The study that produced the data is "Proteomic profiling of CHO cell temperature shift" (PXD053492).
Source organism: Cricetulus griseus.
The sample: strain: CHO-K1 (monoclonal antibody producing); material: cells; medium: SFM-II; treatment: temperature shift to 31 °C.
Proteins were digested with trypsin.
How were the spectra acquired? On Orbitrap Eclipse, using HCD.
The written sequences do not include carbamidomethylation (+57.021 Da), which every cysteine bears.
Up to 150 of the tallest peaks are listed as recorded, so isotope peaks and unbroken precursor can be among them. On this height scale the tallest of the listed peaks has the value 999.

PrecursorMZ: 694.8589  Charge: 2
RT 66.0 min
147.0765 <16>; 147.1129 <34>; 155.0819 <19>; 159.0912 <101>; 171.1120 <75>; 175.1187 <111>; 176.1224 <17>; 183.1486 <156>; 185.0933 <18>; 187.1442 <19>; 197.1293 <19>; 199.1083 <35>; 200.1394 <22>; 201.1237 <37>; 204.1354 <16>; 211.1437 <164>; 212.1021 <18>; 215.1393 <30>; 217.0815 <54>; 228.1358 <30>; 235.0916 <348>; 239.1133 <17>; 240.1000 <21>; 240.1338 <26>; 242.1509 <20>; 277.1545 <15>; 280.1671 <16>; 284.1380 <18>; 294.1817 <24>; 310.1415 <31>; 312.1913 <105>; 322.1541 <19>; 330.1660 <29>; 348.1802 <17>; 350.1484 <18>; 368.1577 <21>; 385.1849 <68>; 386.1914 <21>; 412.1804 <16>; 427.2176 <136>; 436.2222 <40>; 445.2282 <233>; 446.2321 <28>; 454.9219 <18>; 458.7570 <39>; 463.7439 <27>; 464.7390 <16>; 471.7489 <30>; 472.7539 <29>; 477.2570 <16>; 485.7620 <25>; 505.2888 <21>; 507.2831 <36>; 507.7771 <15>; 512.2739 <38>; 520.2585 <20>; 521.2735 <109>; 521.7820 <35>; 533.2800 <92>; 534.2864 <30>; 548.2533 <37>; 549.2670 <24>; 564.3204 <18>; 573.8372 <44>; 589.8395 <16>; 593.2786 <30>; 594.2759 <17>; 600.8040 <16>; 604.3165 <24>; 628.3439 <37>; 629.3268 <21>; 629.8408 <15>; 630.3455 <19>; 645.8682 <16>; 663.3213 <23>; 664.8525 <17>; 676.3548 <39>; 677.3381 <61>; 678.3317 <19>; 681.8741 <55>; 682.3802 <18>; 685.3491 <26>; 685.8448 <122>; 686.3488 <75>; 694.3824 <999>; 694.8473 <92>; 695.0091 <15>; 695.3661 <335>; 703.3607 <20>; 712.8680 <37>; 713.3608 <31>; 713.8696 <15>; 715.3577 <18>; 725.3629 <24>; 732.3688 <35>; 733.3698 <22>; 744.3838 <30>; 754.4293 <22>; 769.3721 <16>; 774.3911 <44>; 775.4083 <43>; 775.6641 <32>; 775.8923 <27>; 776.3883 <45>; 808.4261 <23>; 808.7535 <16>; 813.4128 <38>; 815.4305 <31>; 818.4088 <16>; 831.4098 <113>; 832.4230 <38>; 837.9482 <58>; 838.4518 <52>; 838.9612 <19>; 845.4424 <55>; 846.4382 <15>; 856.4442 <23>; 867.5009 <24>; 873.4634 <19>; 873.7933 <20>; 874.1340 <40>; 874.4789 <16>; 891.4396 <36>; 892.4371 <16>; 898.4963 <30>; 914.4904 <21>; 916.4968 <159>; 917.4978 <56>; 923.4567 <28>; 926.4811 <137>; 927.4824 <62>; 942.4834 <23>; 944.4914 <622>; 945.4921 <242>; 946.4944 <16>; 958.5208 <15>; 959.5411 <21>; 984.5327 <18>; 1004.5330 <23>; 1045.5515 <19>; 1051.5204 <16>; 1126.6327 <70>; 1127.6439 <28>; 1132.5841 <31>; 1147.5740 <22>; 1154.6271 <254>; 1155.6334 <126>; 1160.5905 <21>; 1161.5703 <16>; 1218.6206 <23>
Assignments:
b11 944.4914
y2 235.0916
b13 1154.6271
b11 isotope 945.4921
y4 445.2282
int. LP 211.1437
a11 916.4968
int. LP-CO 183.1486
b11-H2O 926.4811
y4-H2O 427.2176
b13 isotope 1155.6334
precursor-H2O^2 685.8448
b10 831.4098
b12^2 521.2735
int. PLT 312.1913
b6 533.2800
precursor-H2O^2 isotope 686.3488
b2 171.1120
a13 1126.6327
b11-H2O isotope 927.4824
a11 isotope 917.4978
y2-H2O 217.0815
b10-H2O 813.4128
b12-H2O^2 512.2739
b14^2 628.3439
int. SL 201.1237
int. VAG 228.1358
b6 isotope 534.2864
int. LT 215.1393
b9 744.3838
y3-H2O 330.1660
a13 isotope 1127.6439
y4 isotope 446.2321
b11-H2O^2 463.7439
int. PLT-H2O 294.1817
y9 856.4442
y13 1218.6206
y12 1147.5740
a6 505.2888
b3 242.1509
int. LT-CO 187.1442
int. GP 155.0819
int. LT-H2O 197.1293
b7 630.3455
int. PGG 212.1021
y3 348.1802
b11 2nd isotope 946.4944
y13-H2O^2 600.8040
Sequence: AVAGPHPGGSLPLTD [secure, 99%]
Chemical formula: C61H97N17O20
Calculated monoisotopic mass: 1387.7096 Da
Error: -4.6 ppm
Bond coverage: 10 of 14
Protein match: NADH dehydrogenase [ubiquinone] flavoprotein 3, mitochondrial (Ndufv3, G3HLE5)
Termini: one end was not made by the enzyme
Order taken from the database: A1-V2, G4-H6